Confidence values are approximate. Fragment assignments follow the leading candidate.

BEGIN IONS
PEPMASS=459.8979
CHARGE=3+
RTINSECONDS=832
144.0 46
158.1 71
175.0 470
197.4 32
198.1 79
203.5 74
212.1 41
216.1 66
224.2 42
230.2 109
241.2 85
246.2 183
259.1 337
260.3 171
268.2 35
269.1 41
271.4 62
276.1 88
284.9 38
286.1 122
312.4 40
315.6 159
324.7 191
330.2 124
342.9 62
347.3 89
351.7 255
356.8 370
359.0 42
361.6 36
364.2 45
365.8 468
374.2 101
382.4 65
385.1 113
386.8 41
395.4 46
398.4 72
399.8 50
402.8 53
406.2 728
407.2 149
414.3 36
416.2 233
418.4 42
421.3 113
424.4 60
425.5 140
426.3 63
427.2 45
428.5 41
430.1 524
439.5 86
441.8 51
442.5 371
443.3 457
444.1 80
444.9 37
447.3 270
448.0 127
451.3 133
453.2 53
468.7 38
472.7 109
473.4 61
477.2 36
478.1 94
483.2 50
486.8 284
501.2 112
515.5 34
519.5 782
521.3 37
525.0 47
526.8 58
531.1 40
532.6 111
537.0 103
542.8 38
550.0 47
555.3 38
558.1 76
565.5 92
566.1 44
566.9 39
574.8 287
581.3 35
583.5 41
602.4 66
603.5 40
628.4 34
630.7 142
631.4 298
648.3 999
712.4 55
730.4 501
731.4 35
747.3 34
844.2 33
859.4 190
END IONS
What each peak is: 175.0 [y1]; 230.2 [b2]; 246.2 [y2]; 324.7 [y5++]; 356.8 [b8-H2O++]; 365.8 [b8++]; 374.2 [y6++]; 406.2 [y3]; 407.2 [y3 M+1]; 421.3 [b9-H2O++]; 430.1 [b9++]; 473.4 [b5]; 486.8 [b10++]; 501.2 [y4-H2O]; 519.5 [y4]; 574.8 [y11++]; 631.4 [b7]; 648.3 [y5]; 730.4 [b8]; 731.4 [b8 M+1]; 747.3 [y6]; 859.4 [b9]
Rank 1: TKAGDTGVEIC(+57.02)AR (confidence 0.99)
PTMs: carbamidomethylation on C11; Formula: C55H96N18O21S; Calculated mass: 1376.6718 Da; Bond coverage: 8 of 12; From protein: Methylenetetrahydrofolate reductase (yitJ, A0A1F2PCV5); Order not fixed by the main ion series: T1-K2, A3-D5, T6-G7

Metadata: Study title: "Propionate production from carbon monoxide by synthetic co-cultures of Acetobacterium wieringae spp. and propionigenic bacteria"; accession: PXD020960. Species in the dataset: Acetobacterium wieringae and Anaerotignum neopropionicum DSM 3847. Proteins were proteolysed with trypsin. Note that the data were acquired on LTQ Orbitrap with CID fragmentation. Fragment m/z values are accurate only to about 0.5.